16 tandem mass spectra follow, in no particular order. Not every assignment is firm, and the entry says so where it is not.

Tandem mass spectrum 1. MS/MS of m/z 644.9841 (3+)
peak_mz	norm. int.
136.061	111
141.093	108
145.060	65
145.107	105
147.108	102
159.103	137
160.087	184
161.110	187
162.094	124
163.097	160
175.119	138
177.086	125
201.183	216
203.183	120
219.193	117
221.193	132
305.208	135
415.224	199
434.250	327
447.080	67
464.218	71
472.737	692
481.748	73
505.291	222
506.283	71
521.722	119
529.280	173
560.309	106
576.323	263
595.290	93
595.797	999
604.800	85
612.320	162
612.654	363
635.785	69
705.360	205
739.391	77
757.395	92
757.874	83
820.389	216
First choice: [iTRAQ8plex]-EAAEDM[Oxidation]NK[iTRAQ8plex]ADGSA
Assignment confidence: 90%
Calculated monoisotopic mass: 1931.9356 Da
Precursor mass error: -2.6 ppm
Residues whose order the peaks leave open: M6-K8, A9-G11, S12-A13
Assigned peaks:
ion	m/z
y2	177.086
tag ion	305.208
b1	434.250
b2	505.291
b3	576.323
b4	705.360
b8^2	757.395
b5	820.389

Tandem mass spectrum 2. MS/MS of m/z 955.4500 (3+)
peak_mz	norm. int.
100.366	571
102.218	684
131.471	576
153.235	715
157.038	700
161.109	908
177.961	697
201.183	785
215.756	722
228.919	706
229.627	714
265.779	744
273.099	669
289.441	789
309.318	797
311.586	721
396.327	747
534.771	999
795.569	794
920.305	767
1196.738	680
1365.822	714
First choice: unidentified

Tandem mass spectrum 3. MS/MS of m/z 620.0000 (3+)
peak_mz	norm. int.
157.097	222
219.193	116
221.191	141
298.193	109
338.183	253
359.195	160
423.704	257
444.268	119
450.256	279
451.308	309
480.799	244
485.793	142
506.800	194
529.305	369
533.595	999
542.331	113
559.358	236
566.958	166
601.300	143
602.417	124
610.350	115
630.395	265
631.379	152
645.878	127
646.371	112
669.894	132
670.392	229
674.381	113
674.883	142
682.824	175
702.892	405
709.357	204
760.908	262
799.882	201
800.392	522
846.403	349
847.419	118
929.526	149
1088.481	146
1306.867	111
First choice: [iTRAQ8plex]-LALC[Carbamidomethyl]HIHLEEYR
Assignment confidence: 25%
Alternative assignments: none of these, 75%
Assigned peaks:
ion	m/z
y2	338.183
y6^2	423.704
b5^2	450.256
b6^2	506.800
b3	602.417
y5	709.357
b10^2	760.908
y6	846.403

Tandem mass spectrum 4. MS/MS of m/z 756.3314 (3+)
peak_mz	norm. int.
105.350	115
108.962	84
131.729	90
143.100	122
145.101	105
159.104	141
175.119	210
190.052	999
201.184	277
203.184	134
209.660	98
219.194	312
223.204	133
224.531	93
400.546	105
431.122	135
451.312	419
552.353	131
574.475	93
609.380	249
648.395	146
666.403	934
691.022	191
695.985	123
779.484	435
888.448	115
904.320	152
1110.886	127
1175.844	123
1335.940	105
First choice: [Acetyl]-M[Oxidation]DGS[Phospho]PDFNNDGTVLGGTK[iTRAQ8plex]
Assignment confidence: 85%
Alternative assignments: none of these, 15%
Calculated monoisotopic mass: 2265.9768 Da
Precursor mass error: -1.9 ppm
Residues whose order the peaks leave open: D2-V13
Assigned peaks:
ion	m/z
b1	190.052
b4-H3PO4	431.122
y1	451.312
y2	552.353
y3	609.380
y4-H2O	648.395
y4	666.403
y5	779.484

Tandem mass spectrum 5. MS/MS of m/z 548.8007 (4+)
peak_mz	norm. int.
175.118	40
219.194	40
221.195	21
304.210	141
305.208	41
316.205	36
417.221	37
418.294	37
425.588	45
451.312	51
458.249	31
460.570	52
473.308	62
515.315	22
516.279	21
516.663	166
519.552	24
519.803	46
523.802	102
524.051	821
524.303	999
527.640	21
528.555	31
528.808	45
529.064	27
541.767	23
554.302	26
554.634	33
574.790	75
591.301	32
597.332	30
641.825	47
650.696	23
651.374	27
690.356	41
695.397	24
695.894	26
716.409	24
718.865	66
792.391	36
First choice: unassigned

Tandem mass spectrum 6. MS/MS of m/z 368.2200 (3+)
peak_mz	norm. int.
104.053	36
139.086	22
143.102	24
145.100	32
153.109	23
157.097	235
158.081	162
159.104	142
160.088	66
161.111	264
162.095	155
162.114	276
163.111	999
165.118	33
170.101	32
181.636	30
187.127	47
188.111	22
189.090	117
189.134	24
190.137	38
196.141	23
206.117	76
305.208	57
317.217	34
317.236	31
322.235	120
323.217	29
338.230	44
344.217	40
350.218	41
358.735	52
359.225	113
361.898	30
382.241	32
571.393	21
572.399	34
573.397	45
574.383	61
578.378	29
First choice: unassigned

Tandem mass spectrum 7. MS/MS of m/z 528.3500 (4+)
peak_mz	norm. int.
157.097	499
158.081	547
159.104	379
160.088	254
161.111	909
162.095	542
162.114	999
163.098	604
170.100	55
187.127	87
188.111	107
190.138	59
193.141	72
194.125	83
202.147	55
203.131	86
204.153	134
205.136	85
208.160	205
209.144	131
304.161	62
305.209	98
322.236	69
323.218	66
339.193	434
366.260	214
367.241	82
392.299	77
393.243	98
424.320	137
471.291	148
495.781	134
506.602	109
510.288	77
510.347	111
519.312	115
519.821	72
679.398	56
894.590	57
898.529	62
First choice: not identified

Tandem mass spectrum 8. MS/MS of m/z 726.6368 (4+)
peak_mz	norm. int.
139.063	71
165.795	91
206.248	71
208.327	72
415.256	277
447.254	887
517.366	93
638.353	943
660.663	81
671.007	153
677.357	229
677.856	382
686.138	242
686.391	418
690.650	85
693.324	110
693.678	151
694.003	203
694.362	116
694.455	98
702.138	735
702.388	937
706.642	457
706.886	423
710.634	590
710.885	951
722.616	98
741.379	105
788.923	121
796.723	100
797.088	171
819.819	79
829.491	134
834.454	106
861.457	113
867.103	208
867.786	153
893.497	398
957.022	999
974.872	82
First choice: unassigned

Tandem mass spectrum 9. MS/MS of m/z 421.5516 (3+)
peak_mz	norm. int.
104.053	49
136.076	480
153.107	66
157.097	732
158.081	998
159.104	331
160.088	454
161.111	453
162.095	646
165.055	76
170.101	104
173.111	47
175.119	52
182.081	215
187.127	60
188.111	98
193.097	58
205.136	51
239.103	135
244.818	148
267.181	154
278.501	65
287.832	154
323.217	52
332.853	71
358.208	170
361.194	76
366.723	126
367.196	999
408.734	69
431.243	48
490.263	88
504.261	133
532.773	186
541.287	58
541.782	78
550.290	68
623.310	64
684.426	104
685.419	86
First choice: [iTRAQ8plex]-RRDEYGY
Assignment confidence: 70%
Alternative assignments: none of these, 30%
Assigned peaks:
ion	m/z
immonium Y	136.076
y1	182.081
y2	239.103
b3-NH3^2	358.208
b3^2	366.723
b4^2	431.243
b5-NH3^2	504.261
b6-NH3^2	532.773
b6^2	541.287

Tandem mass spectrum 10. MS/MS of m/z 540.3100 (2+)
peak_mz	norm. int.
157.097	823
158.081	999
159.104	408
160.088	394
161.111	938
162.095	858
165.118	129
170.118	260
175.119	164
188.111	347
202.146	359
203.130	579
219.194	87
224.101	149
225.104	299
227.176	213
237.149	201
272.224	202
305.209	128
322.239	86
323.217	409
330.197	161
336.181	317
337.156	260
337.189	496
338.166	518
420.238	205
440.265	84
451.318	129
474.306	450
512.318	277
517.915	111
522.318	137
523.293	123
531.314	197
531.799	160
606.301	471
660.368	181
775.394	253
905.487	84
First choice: unidentified

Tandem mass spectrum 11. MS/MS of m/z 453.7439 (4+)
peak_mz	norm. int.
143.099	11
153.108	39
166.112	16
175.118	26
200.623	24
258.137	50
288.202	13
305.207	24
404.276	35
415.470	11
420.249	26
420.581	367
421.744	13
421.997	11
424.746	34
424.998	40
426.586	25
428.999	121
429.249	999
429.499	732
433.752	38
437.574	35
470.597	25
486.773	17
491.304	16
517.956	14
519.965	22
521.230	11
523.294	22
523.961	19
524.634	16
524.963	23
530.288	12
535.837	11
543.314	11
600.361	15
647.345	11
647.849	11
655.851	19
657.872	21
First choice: [iTRAQ8plex]-VSFK[iTRAQ8plex]EDS[Phospho]RR
Assignment confidence: 85%
Alternative assignments: none of these, 15%
Calculated monoisotopic mass: 1810.9552 Da
Precursor mass error: -4.8 ppm
Residues whose order the peaks leave open: F3-K4
Assigned peaks:
ion	m/z
y2^2	166.112
y1	175.118
y3-H3PO4^2	200.623
y4-H3PO4^2	258.137
tag ion	305.207
b1	404.276
p-H3PO4^4	429.249
p-H3PO4^4 iso1	429.499
b2	491.304
b4^2	535.837
b5^2	600.361
y8-H3PO4^2	655.851
b6^2	657.872

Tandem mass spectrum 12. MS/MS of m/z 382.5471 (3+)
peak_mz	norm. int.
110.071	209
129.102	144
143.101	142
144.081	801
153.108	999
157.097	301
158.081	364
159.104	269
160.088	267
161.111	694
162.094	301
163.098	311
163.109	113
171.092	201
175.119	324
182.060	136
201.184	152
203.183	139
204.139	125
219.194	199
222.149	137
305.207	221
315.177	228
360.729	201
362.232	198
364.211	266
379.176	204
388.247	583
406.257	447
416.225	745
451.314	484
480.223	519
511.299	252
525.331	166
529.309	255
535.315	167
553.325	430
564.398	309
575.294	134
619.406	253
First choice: [iTRAQ8plex]-TFLTGM[Oxidation]R
Assignment confidence: 85%
Alternative assignments: none of these, 15%
Calculated monoisotopic mass: 1144.6217 Da
Precursor mass error: -2.0 ppm
Residues whose order the peaks leave open: G5-M6
Assigned peaks:
ion	m/z
y1	175.119
y3-CH4SO	315.177
y3	379.176
b1	406.257
y4-CH4SO	416.225
y4	480.223
a2	525.331
y5-CH4SO	529.309
b2-H2O	535.315
b2	553.325
y5-H2O	575.294

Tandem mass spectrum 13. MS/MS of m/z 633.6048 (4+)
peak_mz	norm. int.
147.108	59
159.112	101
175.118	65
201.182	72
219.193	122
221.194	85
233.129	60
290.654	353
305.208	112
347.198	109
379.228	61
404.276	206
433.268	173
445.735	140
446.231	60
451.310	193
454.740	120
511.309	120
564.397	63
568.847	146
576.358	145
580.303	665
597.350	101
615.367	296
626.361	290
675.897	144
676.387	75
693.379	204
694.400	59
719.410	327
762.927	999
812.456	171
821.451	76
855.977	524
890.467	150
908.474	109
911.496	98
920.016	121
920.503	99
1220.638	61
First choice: [iTRAQ8plex]-QM[Oxidation]LLLARQSTATGAVTTRHR
Assignment confidence: 60%
Alternative assignments: none of these, 40%
Assigned peaks:
ion	m/z
y1	175.118
tag ion	305.208
b1	433.268
b2	580.303
y17-NH3^2	911.496
y17^2	920.016

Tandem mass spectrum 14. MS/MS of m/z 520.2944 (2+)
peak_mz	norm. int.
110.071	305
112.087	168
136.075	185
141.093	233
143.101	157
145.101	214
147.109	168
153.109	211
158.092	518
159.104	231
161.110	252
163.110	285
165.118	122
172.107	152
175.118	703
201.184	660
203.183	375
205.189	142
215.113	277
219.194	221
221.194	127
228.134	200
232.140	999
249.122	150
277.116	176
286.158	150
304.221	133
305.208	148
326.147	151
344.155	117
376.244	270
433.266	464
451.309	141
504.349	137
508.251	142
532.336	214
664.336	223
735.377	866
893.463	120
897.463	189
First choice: [iTRAQ8plex]-AGVFEGR
Assignment confidence: 55%
Alternative assignments: none of these, 45%
Assigned peaks:
ion	m/z
immonium R-NH3	112.087
y1-NH3	158.092
y1	175.118
y2-NH3	215.113
y2	232.140
tag ion	305.208
y3-NH3	344.155
b1	376.244
b2	433.266
a3	504.349
y4	508.251
b3	532.336
y6	664.336

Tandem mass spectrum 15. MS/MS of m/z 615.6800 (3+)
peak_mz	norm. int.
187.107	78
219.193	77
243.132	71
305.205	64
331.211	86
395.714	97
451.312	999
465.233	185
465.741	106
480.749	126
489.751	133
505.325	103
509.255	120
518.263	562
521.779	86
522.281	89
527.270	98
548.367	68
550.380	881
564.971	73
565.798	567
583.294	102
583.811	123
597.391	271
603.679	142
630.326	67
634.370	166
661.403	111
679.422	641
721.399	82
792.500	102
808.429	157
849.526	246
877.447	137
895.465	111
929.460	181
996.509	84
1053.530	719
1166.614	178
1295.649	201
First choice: no reliable match

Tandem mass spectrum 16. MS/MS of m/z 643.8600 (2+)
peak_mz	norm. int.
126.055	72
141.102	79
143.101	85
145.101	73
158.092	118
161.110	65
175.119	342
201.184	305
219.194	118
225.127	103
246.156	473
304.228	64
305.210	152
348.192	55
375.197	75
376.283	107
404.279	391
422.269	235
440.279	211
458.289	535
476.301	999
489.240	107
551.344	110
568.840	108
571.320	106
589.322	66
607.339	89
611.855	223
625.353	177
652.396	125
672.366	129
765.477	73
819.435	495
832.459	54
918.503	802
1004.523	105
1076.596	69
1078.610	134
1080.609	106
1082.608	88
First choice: [iTRAQ8plex]-VFTLM[Oxidation]EAR
Assignment confidence: 95%
Calculated monoisotopic mass: 1285.7007 Da
Precursor mass error: +3.7 ppm
Residues whose order the peaks leave open: none
Assigned peaks:
ion	m/z
y1-NH3	158.092
y1	175.119
y2	246.156
tag ion	305.210
y3	375.197
a1	376.283
b1	404.279
b2	551.344
y5-CH4SO	571.320
p-CH4SO^2	611.855
b3	652.396
y6-CH4SO	672.366
b4	765.477
y7-CH4SO	819.435

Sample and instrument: Species of origin: Phaeodactylum tricornutum. Protease for the digest: trypsin. The instrument in this experiment was LTQ Orbitrap Velos.